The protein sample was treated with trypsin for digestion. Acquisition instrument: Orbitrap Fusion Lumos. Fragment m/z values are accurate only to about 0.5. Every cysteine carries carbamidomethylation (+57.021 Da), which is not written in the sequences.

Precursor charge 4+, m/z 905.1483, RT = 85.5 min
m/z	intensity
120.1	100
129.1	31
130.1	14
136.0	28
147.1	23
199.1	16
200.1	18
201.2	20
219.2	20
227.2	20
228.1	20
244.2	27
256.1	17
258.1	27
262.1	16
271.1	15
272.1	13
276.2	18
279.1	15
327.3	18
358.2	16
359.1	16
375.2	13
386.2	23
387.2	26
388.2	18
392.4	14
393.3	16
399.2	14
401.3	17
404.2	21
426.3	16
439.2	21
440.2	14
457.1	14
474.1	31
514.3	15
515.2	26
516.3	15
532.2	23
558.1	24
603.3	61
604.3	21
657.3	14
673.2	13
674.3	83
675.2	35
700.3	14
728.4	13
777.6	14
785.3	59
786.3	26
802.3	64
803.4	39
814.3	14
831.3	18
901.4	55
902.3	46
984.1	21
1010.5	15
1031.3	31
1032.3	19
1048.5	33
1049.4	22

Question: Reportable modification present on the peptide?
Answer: No, nothing to report.

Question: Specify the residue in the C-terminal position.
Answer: Lysine, i.e. K.

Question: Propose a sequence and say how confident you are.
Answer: SGVDDPEMAEIAEECKQECYDLFVQAAQQEK - almost certain

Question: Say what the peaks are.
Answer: 120.1 is immonium F; 129.1 is y1-H2O; 136.0 is immonium Y; 147.1 is y1; 244.2 is b3; 258.1 is y2-H2O; 276.2 is y2; 359.1 is b4; 386.2 is y3-H2O; 387.2 is y3-NH3; 404.2 is y3; 474.1 is b5; 514.3 is y4-H2O; 515.2 is y4-NH3; 532.2 is y4; 603.3 is y5; 604.3 is y5 iso1; 657.3 is y6-NH3; 674.3 is y6; 675.2 is y6 iso1; 700.3 is b7; 785.3 is y7-NH3; 786.3 is y7-NH3 iso1; 802.3 is y7; 803.4 is y7 iso1; 831.3 is b8; 901.4 is y8; 1031.3 is b10; 1032.3 is b10 iso1; 1048.5 is y9; 1049.4 is y9 iso1

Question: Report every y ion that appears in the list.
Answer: y1, y2, y3, y4, y5, y6, y7, y8 and y9.

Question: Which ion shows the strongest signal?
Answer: The ion immonium F gives the peak at m/z 120.1; it corresponds to the immonium ion of phenylalanine.